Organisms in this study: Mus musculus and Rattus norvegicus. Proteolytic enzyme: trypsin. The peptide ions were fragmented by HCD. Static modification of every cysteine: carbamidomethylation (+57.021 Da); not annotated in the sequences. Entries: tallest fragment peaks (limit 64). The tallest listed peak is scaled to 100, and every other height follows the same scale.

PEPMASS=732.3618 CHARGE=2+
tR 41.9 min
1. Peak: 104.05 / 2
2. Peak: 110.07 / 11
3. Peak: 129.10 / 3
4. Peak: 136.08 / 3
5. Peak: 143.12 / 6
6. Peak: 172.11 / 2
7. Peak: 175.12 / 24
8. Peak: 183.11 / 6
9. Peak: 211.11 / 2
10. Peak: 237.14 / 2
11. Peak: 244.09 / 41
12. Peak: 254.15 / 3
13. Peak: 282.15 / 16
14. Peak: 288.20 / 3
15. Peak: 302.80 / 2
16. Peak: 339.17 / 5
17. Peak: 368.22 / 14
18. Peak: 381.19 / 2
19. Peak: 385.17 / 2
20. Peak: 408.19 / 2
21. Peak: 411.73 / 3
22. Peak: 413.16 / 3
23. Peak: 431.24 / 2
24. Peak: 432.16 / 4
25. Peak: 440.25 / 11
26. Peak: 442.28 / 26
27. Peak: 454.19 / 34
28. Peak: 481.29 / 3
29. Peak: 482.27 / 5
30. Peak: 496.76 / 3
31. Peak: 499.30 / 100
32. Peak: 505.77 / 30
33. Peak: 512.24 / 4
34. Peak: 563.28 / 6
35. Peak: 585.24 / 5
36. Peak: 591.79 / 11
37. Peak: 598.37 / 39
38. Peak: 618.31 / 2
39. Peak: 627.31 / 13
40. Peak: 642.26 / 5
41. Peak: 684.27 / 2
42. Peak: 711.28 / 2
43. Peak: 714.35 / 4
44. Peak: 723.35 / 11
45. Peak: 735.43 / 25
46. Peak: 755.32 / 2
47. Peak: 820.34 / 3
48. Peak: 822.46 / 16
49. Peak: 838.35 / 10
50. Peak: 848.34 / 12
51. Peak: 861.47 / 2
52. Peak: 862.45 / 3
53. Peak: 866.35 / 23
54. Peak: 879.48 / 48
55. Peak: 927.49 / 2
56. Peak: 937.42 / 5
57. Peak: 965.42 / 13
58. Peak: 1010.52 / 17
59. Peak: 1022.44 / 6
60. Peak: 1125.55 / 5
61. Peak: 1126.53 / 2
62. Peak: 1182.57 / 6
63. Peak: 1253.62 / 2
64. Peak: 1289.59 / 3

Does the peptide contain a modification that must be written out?
Yes. To report: cyclisation to pyroglutamate on the N-terminus.

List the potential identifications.
(pyro)-QVAGDMGSHVGPGIR
P(correct): 99%

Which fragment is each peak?
* 104.05 = Imm-M
* 110.07 = Imm-H
* 175.12 = y1
* 183.11 = a2
* 211.11 = b2
* 237.14 = int(HV)
* 244.09 = int(AGD)
* 254.15 = a3
* 282.15 = b3
* 288.20 = y2
* 339.17 = b4
* 368.22 = y7++
* 381.19 = int(GSHV)
* 411.73 = y8++
* 413.16 = int(MGSH)
* 431.24 = y9-H2O++
* 440.25 = y9++
* 442.28 = y4
* 454.19 = b5
* 482.27 = y5-NH3
* 496.76 = y10-H2O++
* 499.30 = y5
* 505.77 = y10++
* 563.28 = y11++
* 585.24 = b6
* 591.79 = y12++
* 598.37 = y6
* 618.31 = y13-H2O++
* 627.31 = y13++
* 642.26 = b7
* 711.28 = b8-H2O
* 723.35 = precursor-H2O++
* 735.43 = y7
* 822.46 = y8
* 838.35 = a9
* 848.34 = b9-H2O
* 861.47 = y9-H2O
* 862.45 = y9-NH3
* 866.35 = b9
* 879.48 = y9
* 937.42 = a10
* 965.42 = b10
* 1010.52 = y10
* 1022.44 = b11
* 1125.55 = y11
* 1182.57 = y12
* 1289.59 = b14

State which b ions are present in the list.
b2, b3, b4, b5, b6, b7, b9, b10, b11 and b14.

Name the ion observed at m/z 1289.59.
Ion b14 is the peak at m/z 1289.59: the first 14 residues (QVAGDMGSHVGPGI), charge 1+.